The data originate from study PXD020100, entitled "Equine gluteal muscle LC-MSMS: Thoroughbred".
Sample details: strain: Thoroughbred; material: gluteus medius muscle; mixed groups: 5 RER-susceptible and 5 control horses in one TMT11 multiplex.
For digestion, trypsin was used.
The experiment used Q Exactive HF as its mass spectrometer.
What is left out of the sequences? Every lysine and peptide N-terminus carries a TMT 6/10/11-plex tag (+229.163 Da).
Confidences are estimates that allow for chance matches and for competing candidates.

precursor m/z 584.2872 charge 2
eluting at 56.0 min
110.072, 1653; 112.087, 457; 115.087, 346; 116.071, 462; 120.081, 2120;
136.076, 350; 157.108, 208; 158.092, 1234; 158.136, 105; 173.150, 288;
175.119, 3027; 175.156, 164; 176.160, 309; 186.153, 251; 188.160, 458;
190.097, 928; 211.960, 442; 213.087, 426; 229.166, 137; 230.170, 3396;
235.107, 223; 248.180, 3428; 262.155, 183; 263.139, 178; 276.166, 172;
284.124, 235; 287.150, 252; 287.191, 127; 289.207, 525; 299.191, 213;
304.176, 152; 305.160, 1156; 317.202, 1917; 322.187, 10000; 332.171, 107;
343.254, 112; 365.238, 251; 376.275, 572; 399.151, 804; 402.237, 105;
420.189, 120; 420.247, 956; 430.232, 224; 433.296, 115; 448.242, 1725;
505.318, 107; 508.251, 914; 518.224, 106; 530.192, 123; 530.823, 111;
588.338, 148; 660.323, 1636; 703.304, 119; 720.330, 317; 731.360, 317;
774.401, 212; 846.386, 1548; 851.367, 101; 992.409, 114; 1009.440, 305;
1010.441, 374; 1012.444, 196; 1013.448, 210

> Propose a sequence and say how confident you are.
- SMPDADFR	almost certain, 99%

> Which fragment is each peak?
175.119 y1; 322.187 y2; 508.251 y4; 720.330 y6; 851.367 y7; 317.202 b1; 448.242 b2; 660.323 b4; 731.360 b5; 846.386 b6; 157.108 y1-H2O; 158.092 y1-NH3; 304.176 y2-H2O; 305.160 y2-NH3; 420.189 y3-NH3; 703.304 y6-NH3; 430.232 b2-H2O; 289.207 a1; 420.247 a2; 213.087 int(PD); 284.124 int(PDA); 399.151 int(PDAD); 112.087 imm. R-NH3; 120.081 imm. F; 230.170 intact tag